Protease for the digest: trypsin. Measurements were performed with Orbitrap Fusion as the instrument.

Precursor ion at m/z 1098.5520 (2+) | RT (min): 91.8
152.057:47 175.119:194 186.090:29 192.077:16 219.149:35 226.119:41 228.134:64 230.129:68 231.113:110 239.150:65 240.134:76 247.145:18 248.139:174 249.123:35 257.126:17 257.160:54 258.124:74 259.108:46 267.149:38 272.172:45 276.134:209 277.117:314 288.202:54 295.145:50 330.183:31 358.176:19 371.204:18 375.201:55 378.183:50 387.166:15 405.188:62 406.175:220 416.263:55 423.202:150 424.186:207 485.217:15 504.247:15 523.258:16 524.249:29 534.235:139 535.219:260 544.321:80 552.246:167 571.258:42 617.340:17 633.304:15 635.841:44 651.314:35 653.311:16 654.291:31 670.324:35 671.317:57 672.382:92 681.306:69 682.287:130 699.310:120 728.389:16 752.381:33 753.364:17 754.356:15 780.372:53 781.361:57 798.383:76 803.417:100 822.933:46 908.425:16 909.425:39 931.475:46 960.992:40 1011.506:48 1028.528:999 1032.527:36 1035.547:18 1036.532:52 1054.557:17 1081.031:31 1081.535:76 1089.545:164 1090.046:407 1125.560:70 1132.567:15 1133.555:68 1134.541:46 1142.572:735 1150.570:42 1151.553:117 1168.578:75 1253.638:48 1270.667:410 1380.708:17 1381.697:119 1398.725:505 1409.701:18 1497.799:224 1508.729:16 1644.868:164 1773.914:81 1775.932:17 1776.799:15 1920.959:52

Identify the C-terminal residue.
Arginine [R].

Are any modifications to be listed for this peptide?
Negative.

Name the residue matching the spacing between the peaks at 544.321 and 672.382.
The difference is 128.061, which corresponds to glutamine (Q), residue mass 128.059.

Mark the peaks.
y8 1028.528
y9 1142.572
y11 1398.725
y10 1270.667
parent-NH3 2+ 1090.046
internal FE 277.117
b4-NH3 535.219
y12 1497.799
b3-NH3 406.175
b2 276.134
internal FFE 424.186
y1 175.119
a2 248.139
b4 552.246
parent-H2O 2+ 1089.545
y13 1644.868
b3 423.202
b4-H2O 534.235
b5-NH3 682.287
b5 699.310
y11-NH3 1381.697
b9-NH3 1151.553
y6 803.417
y5 672.382
y14 1773.914
y4 544.321
b6 798.383
b9 1168.578
b2-H2O 258.124
y9-NH3 1125.560
b5-H2O 681.306
internal VQ 228.134
b3-H2O 405.188
b6-NH3 781.361
a5 671.317
y3 416.263
internal FVQ 375.201
y2 288.202
internal QK 257.160
b6-H2O 780.372
y15 1920.959
b8-H2O 1036.532
internal FF 295.145
b16 2+ 1011.506
y10-NH3 1253.638
y13 2+ 822.933
b2-NH3 259.108
y7 931.475
y10 2+ 635.841
b9-H2O 1150.570
internal FFEF 571.258
internal PQ 226.119
y15 2+ 960.992
b7-NH3 909.425
internal FF-CO 267.149
internal FV-CO 219.149
internal FE-CO 249.123
a4 524.249
internal FV 247.145
internal QKN 371.204
internal QQ 257.126
b7-H2O 908.425
internal FEFV 523.258
internal EFVQ 504.247
internal PQMQ 485.217
b12-NH3 2+ 754.356

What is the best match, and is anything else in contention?
QFFEFVQKNPQMQQQLR [0.99]

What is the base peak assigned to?
The signal at m/z 1028.528 is annotated y8: the last 8 residues (PQMQQQLR), charge 1+.

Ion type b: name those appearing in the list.
b2, b3, b4, b5, b6, b9 and b16.

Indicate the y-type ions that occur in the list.
y1, y2, y3, y4, y5, y6, y7, y8, y9, y10, y11, y12, y13, y14 and y15.

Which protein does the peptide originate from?
Trigger factor (tig, Q5LR43, Ruegeria pomeroyi), residues 389 to 405.